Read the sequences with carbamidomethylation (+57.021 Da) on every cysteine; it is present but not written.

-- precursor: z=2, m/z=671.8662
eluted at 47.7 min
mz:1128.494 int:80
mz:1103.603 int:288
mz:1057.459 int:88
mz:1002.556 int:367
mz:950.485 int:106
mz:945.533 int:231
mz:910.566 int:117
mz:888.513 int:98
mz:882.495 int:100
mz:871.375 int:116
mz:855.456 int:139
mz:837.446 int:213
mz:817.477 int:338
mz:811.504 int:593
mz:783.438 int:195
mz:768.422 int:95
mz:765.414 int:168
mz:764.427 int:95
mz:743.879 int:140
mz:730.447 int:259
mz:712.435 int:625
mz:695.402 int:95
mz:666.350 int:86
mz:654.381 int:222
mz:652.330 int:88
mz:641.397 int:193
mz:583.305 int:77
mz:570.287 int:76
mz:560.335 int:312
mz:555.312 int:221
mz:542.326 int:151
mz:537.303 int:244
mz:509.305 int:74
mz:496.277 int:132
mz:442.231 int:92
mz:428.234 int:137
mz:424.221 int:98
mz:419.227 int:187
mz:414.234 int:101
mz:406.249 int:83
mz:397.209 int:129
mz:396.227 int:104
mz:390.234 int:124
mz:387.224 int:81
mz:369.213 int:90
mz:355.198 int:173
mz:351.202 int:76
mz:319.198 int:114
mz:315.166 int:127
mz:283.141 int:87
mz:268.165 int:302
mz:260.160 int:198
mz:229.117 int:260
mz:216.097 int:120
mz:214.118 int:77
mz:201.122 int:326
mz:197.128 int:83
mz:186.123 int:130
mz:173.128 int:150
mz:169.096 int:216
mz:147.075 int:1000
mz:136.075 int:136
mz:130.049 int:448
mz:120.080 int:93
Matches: {"VEPAVSSIVNSIQ": "99%"}
Elemental formula: C58H99N15O21
Theoretical neutral mass: 1341.7140 Da
Precursor mass error: +2.9 ppm
Cleavages seen: 8 of 12
Protein: Ribosome-binding protein 1 (Rrbp1, Q99PL5)
Peptide ends: one end was not made by the enzyme
Order not fixed by the main ion series: V1-E2, P3-A4, S7-I8, N10-S11
Matched peaks: 147.075 (y1) | 260.160 (y2) | 229.117 (b2) | 397.209 (b4) | 496.277 (b5) | 583.305 (b6) | 783.438 (b8) | 882.495 (b9) | 130.049 (y1-NH3) | 652.330 (b7-H2O) | 765.414 (b8-H2O) | 201.122 (a2) | 369.213 (a4) | 555.312 (a6) | 268.165 (PAV internal) | 315.166 (NSI internal) | 355.198 (PAVS internal) | 387.224 (VSSI internal) | 414.234 (SIVN internal) | 442.231 (PAVSS internal)

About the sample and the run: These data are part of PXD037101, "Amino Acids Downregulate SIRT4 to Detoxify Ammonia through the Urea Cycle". The sample was sourced from Mus musculus. Sample details: material: liver; extract: carbamyl-lysine peptide immunoenrichment. Protein digestion was performed with trypsin. Measured on Orbitrap Fusion Lumos (HCD).